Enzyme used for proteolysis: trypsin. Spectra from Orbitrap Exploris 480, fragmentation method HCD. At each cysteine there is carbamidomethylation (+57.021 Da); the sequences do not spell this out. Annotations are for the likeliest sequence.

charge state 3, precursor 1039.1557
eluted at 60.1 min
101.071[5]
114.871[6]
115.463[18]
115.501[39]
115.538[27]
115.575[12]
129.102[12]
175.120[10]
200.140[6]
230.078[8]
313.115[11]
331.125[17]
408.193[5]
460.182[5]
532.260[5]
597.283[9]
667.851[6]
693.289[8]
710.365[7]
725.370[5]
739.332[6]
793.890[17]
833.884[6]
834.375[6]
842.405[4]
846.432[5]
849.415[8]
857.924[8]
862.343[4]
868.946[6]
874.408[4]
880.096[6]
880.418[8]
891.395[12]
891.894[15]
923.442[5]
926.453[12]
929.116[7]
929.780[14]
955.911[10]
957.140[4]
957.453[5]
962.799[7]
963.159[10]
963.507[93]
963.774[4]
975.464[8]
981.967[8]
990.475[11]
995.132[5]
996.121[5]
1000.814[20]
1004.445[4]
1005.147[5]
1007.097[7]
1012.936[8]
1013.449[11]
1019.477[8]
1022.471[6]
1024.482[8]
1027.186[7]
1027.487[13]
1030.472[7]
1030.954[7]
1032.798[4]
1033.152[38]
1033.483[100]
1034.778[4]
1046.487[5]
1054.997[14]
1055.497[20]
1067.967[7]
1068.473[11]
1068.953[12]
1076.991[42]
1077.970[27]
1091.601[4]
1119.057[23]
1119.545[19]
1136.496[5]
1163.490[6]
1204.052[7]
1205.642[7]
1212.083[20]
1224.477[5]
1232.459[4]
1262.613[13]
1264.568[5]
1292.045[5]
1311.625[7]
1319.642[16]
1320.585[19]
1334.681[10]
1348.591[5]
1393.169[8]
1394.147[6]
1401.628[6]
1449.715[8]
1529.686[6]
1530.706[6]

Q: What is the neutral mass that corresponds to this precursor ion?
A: 3114.445 Da, found by subtracting 1.00728 from the m/z and multiplying the difference by 3.

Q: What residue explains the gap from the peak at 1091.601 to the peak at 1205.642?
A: Difference 114.041, in line with asparagine (N) (residue mass 114.043).

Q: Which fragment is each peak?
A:
175.12,y1 +R
597.28,y5
710.37,y6 +I
963.51,y9 +PGV
1091.60,y10 +K
1205.64,y11 +N
1334.68,y12 +E
667.85,y12(2+)
1449.72,y13 +D
725.37,y13(2+)
793.89,y14(2+) +H
857.92,y15(2+) +Q
926.45,y16(2+) +H
990.48,y17(2+) +Q
1055.00,y18(2+) +E
1119.06,y19(2+) +K
1212.08,y20(2+) +W
1262.61,y21(2+) +T
1319.64,y22(2+) +N
1393.17,y23(2+) +F
929.12,y23(3+)
962.80,y24(3+) +T
1000.81,y25(3+) +N
230.08,b2 +DN
331.13,b3 +T
693.29,b6 +FNT
1136.50,b9 +WKE
1264.57,b10 +Q
1401.63,b11 +H
1529.69,b12 +Q
833.88,b13(2+) +H
891.40,b14(2+) +D
955.91,b15(2+) +E
1012.94,b16(2+) +N
1076.99,b17(2+) +K
849.42,y8-17
981.97,y17-17(2+)
1046.49,y18-17(2+)
313.12,b3-18
460.18,b4-18
862.34,b7-17
1067.97,b17-18(2+)
1068.47,b17-17(2+)
1033.15,precursor-18(3+)
1033.48,precursor-17(3+)
101.07,imm Q
891.89,b14(2+) iso1
1055.50,y18(2+) iso1

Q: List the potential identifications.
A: DNTFNTWKEQHQHDENKPGVIGSMFR
Est. probability: 99%
Close rivals: n/a